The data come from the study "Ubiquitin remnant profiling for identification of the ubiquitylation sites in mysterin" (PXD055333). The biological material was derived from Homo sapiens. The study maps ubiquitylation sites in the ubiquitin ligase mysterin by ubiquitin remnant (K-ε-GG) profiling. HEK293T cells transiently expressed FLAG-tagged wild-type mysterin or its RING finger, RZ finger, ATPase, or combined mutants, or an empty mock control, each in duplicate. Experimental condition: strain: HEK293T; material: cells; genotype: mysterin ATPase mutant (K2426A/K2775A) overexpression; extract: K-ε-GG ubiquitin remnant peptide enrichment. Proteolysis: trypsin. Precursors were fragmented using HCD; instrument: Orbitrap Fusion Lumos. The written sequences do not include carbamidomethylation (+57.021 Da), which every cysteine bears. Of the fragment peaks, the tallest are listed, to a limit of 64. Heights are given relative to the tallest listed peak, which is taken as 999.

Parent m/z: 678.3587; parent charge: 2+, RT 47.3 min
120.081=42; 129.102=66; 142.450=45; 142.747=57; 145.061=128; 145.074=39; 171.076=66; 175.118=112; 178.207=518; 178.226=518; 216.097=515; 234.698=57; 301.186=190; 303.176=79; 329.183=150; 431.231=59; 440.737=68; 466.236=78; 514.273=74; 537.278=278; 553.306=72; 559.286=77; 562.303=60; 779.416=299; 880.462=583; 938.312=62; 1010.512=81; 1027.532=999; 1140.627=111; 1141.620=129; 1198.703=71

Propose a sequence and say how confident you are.
SGAIFTK[GG]AYQR, 99%

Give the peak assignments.
120.081  F immonium
145.061  b2
175.118  y1
216.097  b3
301.186  a4
303.176  y2
329.183  b4
440.737  y6++
466.236  y3
514.273  y7++
537.278  y4
559.286  b6-H2O
562.303  y8-NH3++
779.416  y5
880.462  y6
1010.512  y7-NH3
1027.532  y7
1140.627  y8
1141.620  y8 isotope

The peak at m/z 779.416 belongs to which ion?
m/z 779.416 is due to y5, that is, the last 5 residues (KAYQR), charge 1+.

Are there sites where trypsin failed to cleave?
None.